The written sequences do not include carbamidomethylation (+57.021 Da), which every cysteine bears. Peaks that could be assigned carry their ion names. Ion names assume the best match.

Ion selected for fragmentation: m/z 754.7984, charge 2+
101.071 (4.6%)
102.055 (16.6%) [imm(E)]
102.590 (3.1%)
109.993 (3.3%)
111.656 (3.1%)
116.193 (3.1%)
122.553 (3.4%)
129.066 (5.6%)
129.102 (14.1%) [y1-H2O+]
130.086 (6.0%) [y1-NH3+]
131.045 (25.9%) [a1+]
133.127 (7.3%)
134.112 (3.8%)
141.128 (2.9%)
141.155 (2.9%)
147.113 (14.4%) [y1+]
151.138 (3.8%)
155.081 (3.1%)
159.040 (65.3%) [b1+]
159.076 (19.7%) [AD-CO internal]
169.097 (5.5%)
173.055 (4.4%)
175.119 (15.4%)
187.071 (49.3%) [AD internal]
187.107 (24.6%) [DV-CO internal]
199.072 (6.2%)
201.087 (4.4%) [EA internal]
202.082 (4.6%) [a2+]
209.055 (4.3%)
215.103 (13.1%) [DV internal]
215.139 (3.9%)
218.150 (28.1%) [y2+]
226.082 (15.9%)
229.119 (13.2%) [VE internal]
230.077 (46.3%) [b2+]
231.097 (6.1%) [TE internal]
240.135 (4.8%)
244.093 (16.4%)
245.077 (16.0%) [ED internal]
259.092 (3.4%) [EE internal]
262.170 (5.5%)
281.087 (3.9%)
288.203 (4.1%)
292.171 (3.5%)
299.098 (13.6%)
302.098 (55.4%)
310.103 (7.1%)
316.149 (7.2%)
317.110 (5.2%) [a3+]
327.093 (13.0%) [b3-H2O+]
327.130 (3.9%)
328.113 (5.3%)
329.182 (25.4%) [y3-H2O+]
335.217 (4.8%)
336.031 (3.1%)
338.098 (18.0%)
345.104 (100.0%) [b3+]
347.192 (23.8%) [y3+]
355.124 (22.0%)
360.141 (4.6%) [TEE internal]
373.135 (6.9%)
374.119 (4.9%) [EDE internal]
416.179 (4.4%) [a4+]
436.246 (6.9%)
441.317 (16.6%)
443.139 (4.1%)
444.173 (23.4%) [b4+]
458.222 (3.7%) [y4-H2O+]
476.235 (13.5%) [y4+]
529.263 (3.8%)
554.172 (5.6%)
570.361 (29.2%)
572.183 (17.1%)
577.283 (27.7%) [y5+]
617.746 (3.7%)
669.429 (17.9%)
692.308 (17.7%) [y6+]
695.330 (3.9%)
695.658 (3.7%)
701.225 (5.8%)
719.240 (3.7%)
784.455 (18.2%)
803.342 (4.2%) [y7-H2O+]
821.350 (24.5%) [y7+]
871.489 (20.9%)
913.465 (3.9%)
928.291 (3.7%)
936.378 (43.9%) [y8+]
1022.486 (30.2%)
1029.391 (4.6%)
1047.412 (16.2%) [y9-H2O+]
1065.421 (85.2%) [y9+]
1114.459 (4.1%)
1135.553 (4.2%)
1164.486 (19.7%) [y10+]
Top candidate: [+43.0058]-DADVEDEDTEEAK (99%)
PTMs: carbamylation on the N-terminus
Precursor mass error: +1.6 ppm
Taxon: Homo sapiens
Neutral mass: 1507.582 Da
Order taken from the database: none

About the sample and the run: The sample was prepared from Homo sapiens. Sample details: material: T lymphocyte nuclei; extract: TiO2 phosphopeptide enrichment; silac mix: resting vs IL-2 stimulated 5 min. Digestion of the proteins employed trypsin. Fragmentation by HCD.